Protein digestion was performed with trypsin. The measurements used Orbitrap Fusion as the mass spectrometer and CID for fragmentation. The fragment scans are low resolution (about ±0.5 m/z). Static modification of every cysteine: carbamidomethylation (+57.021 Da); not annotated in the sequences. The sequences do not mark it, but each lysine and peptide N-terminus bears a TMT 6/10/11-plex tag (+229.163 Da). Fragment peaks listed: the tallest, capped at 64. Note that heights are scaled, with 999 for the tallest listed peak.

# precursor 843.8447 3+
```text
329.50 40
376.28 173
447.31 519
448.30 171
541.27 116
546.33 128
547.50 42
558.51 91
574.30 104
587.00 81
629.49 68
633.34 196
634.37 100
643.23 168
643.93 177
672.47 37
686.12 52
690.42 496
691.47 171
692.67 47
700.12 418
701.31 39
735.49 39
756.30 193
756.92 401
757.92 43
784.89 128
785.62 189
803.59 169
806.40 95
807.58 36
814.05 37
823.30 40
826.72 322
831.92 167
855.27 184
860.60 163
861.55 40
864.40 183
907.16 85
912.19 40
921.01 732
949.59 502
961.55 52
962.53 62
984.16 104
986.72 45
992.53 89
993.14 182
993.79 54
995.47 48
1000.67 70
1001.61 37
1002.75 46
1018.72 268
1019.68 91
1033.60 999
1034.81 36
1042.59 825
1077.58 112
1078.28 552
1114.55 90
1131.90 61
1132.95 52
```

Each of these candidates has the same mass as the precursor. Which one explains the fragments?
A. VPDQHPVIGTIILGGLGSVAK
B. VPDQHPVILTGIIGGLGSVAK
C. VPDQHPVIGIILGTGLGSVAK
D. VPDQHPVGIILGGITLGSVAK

Choose C, VPDQHPVIGIILGTGLGSVAK. Matches (b and y ions) = 20 for A, 19 for B, 27 for C and 23 for D.

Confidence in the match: 99%
Annotation: y1+ 376.28, y2+ 447.31, y2+ isotope 448.30, b3+ 541.27, y3+ 546.33, y3+ isotope 547.50, b8++ 558.51, b9++ 587.00, y4+ 633.34, y4+ isotope 634.37, b10++ 643.23, y5-H2O+ 672.47, y5+ 690.42, y5+ isotope 691.47, b11++ 700.12, b12++ 756.92, b13++ 784.89, y6+ 803.59, b5+ 806.40, b5+ isotope 807.58, y15++ 814.05, b14-H2O++ 826.72, b15-H2O++ 855.27, y7+ 860.60, y7+ isotope 861.55, b15++ 864.40, b16++ 921.01, y8+ 961.55, b18++ 992.53, y9-H2O+ 1000.67, b7+ 1002.75, y9+ 1018.72, y9+ isotope 1019.68, b19++ 1042.59, b20++ 1077.58